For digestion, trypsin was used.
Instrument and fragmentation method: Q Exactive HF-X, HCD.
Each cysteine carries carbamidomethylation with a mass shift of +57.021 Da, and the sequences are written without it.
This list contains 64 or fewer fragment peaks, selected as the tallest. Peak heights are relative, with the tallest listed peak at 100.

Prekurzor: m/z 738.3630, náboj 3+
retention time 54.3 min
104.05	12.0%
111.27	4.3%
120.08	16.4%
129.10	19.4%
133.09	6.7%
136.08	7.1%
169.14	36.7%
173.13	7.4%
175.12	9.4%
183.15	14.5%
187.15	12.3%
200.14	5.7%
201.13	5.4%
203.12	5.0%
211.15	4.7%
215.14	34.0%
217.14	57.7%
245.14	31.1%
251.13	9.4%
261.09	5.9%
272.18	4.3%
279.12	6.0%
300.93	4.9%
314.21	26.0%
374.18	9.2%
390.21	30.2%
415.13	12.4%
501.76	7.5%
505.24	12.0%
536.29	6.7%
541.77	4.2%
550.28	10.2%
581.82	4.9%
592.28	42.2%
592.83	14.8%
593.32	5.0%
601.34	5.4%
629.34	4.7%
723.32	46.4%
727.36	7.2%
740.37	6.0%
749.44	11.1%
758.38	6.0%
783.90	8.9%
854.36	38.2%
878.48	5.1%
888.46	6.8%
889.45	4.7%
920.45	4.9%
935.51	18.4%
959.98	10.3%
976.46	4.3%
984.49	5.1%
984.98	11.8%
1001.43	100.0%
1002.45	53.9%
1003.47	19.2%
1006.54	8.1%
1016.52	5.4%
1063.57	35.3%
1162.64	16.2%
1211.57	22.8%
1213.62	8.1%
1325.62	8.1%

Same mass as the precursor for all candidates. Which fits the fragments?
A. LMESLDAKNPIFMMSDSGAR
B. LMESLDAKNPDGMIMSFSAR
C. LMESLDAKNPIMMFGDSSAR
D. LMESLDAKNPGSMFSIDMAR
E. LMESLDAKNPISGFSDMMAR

A

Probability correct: 99%
Peak annotations: y1 175.12; y4 390.21; y5 505.24; y6 592.28; y7 723.32; y8 854.36; y9 1001.43; y11 1211.57; y12 1325.62; y13^2 727.36; y17^2 920.45; y18^2 984.98; b2 245.14; b3 374.18; b8 888.46; b9^2 501.76; b10^2 550.28; y18-NH3^2 976.46; b9-H2O 984.49; b10-NH3^2 541.77; a2 217.14; internal SL-CO 173.13; internal PI-CO 183.15; internal AK 200.14; internal SL 201.13; internal PI 211.15; internal FM-CO 251.13; internal ME 261.09; internal FM 279.12; imm(M) 104.05; imm(F) 120.08